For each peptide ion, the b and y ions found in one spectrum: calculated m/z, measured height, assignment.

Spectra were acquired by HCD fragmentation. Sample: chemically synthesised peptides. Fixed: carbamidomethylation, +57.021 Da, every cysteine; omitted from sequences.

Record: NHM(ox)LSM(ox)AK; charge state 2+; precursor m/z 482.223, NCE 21
147.1128 12 y1
218.1499 9 y2
252.1091 100 b2
373.6516 4 b6^2
399.1445 14 b3
425.2015 79 y7^2
452.2173 21 y4
512.2286 12 b4
565.3014 30 y5
712.3368 96 y6
746.2960 7 b6
817.3331 9 b7

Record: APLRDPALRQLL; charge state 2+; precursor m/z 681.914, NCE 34
132.1019 4 y1
169.0972 12 b2
245.1860 5 y2
282.1812 4 b3
417.7452 2 b8^2
438.2823 17 b4
495.7958 27 b9^2
529.3456 5 y4
541.3275 4 y9^2
553.3093 100 b5
559.8251 10 b10^2
597.8695 3 y10^2
616.3671 10 b11^2
642.4297 2 y5
646.3959 4 y11^2
650.3621 2 b6
713.4669 2 y6
721.3992 9 b7
810.5196 97 y7
834.4832 8 b8
925.5466 9 y8

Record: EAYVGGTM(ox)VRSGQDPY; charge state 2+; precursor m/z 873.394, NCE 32
182.0812 5 y1
201.0870 55 b2
279.1339 100 y2
364.1503 59 b3
394.1609 14 y3
463.2187 4 b4
577.2617 1 b6
642.2879 3 y12^2
691.8221 2 y13^2
822.3741 18 y7
921.4424 10 y8
924.4131 2 b9
1068.4779 5 y9
1080.5143 2 b10
1169.5255 5 y10
1226.5470 15 y11
1283.5685 57 y12
1352.6263 4 b13
1382.6368 13 y13
1467.6533 11 b14
1545.7002 2 y14

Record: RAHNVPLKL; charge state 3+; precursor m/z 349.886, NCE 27
132.1019 11 y1
183.1059 12 b3^2
228.1455 5 b2
235.6705 9 y4^2
240.1273 100 b4^2
260.1969 38 y2
289.6615 35 b5^2
338.1879 8 b6^2
365.2044 48 b3
373.2809 8 y3
394.7299 3 b7^2
470.3337 48 y4
479.2473 46 b4
569.4021 3 y5
578.3157 32 b5
788.4526 6 b7

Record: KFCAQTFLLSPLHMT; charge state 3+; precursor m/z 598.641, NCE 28
120.0655 22 y1
251.1060 4 y2
299.6545 17 y5^2
318.1521 6 b5^2
343.1705 6 y6^2
368.6760 12 b6^2
388.1649 27 y3
442.2102 7 b7^2
498.7522 7 b8^2
501.2490 6 y4
507.2384 5 b4
529.7888 7 y9^2
555.2943 4 b9^2
598.3018 100 y5
598.8102 37 b10^2
635.2970 13 b5
685.3338 65 y6
736.3447 35 b6
798.4178 43 y7
883.4131 61 b7
911.5019 22 y8
996.4971 48 b8
1058.5703 6 y9

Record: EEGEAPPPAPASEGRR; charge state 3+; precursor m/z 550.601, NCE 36
175.1190 17 y1
194.6244 1 y3^2
259.0925 7 b2
316.1139 3 b3
386.7067 10 y7^2
388.2415 4 y3
422.2252 4 y8^2
445.1565 1 b4
470.7516 42 y9^2
519.2780 96 y10^2
567.8044 100 y11^2
603.3229 32 y12^2
604.3162 5 y5
667.8442 3 y13^2
675.3533 1 y6
696.3549 29 y14^2
772.4060 9 y7
843.4431 3 y8
940.4959 17 y9
1037.5487 10 y10

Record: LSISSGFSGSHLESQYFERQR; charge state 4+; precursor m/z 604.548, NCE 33
175.1190 7 y1
201.1234 46 b2
230.1430 3 y3^2
303.1775 3 y2
401.2395 2 b4
459.2786 4 y3
498.2479 9 y11^3
527.2586 3 y12^3
546.2657 9 y13^3
557.2755 8 y8^2
575.2764 26 y14^3
621.7968 12 y9^2
624.2992 15 y15^3
643.3064 37 y16^3
672.3170 37 y17^3
678.3387 25 y10^2
701.3277 33 y18^3
735.3896 1 y5
739.0224 2 y19^3
746.8682 24 y11^2
790.3842 17 y12^2
818.8950 44 y13^2
862.4109 100 y14^2
935.9452 22 y15^2
964.4559 43 y16^2
1007.9719 33 y17^2
1051.4879 60 y18^2
1113.5436 3 y8

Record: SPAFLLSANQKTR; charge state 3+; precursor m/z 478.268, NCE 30
175.1190 24 y1
185.0921 57 b2
256.1292 40 b3
276.1666 13 y2
323.6852 7 y5^2
359.2037 13 y6^2
402.7198 54 y7^2
404.2616 15 y3
459.2618 77 y8^2
515.8038 71 y9^2
532.3202 16 y4
579.3193 6 b11^2
589.3380 89 y10^2
624.8566 100 y11^2
629.8431 3 b12^2
646.3631 34 y5
673.3830 14 y12^2
717.4002 37 y6
804.4323 84 y7
917.5163 48 y8
1030.6003 12 y9

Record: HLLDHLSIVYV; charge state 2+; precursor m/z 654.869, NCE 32
118.0863 3 y1
251.1503 12 b2
281.1496 31 y2
308.6637 13 b5^2
365.2057 28 b6^2
408.7218 100 b7^2
465.2638 30 b8^2
479.2613 11 b4
514.7980 17 b9^2
616.3202 20 b5
729.4042 13 b6
816.4363 23 b7
929.5203 17 b8
1028.5887 19 b9

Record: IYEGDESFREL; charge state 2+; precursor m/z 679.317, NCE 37
132.1019 2 y1
277.1547 36 b2
406.1973 2 b3
417.2456 15 y3
564.3140 17 y4
651.3461 47 y5
780.3887 66 y6
895.4156 14 y7
952.4371 90 y8
1081.4796 100 y9
1226.5323 2 b10
1244.5430 38 y10

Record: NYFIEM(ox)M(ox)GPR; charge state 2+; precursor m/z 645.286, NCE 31
175.1190 4 y1
272.1717 10 y2
278.1135 75 b2
329.1932 15 y3
376.6569 4 y6^2
425.1819 95 b3
433.1989 8 y7^2
476.2286 11 y4
506.7332 14 y8^2
538.2660 3 b4
623.2640 25 y5
752.3066 91 y6
865.3906 94 y7
1012.4590 100 y8

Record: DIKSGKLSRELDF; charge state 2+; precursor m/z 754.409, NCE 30
357.2133 5 b3
444.2453 16 b4
557.8144 21 b10^2
576.3064 11 y10^2
614.3564 32 b11^2
629.3617 5 b6
640.3539 100 y11^2
671.8699 79 b12^2
696.8959 68 y12^2
742.4457 5 b7
766.3730 21 y6
879.4570 26 y7
1007.5520 5 y8
1064.5735 32 y9
1151.6055 74 y10
1279.7004 11 y11

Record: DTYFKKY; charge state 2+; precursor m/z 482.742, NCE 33
182.0812 64 y1
217.0819 49 b2
310.1761 100 y2
374.7050 48 y5^2
380.1452 16 b3
425.2289 44 y6^2
438.2711 57 y3
527.2136 3 b4
585.3395 89 y4
748.4028 59 y5
849.4505 4 y6